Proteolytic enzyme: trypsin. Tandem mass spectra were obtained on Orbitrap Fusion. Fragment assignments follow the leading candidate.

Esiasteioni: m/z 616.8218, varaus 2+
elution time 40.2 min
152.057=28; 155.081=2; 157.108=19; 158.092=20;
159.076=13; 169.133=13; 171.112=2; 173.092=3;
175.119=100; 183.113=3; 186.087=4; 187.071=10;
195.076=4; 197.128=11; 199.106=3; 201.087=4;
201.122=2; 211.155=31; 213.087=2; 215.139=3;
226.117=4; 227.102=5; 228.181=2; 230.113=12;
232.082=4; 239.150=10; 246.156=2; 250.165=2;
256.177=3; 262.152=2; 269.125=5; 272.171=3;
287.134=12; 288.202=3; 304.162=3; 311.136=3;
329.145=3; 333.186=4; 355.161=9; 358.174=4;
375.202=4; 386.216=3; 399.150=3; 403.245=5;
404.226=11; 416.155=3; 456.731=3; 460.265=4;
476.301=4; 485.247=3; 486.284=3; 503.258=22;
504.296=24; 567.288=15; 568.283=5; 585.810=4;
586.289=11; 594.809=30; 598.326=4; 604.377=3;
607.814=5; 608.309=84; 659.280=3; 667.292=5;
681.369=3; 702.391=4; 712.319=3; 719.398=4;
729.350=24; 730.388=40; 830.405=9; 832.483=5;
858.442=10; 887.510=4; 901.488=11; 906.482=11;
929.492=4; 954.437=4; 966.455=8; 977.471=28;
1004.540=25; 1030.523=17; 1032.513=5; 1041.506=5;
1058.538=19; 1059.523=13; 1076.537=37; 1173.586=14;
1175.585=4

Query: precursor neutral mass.
1231.629 Da, calculated as (m/z − 1.00728) × 2.

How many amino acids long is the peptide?
Peptide length = 10 residues.

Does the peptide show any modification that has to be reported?
No modification to report.

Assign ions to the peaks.
- y1-18, 157.11
- y1-17, 158.09
- int(TP-28), 171.11
- int(AE-28), 173.09
- y1, 175.12
- int(TP), 199.11
- int(AE), 201.09
- int(PE), 227.10
- a2, 228.18
- b2-17, 239.15
- b2, 256.18
- y2-17, 287.13
- y2, 304.16
- int(EQA-18), 311.14
- int(EQA), 329.15
- int(PEQ), 355.16
- y3-17, 358.17
- y3, 375.20
- b3-17, 386.22
- b3, 403.25
- b8-17(2+), 456.73
- a4, 476.30
- y4-18, 485.25
- b4-18, 486.28
- y4, 503.26
- b4, 504.30
- prec-18(2+), 607.81
- prec-17(2+), 608.31
- a6, 702.39
- y6-17, 712.32
- y6, 729.35
- b6, 730.39
- y7, 830.41
- b7, 858.44
- a8, 901.49
- b8, 929.49
- y8, 977.47
- b9-17, 1041.51
- b9, 1058.54
- y9-17, 1059.52
- y9, 1076.54

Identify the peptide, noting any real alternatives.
{"RVFTPEQAER": 0.99}

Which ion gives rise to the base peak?
It is y1 at m/z 175.119: the last residue (R), charge 1+.

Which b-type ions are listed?
b2, b3, b4, b6, b7, b8 and b9.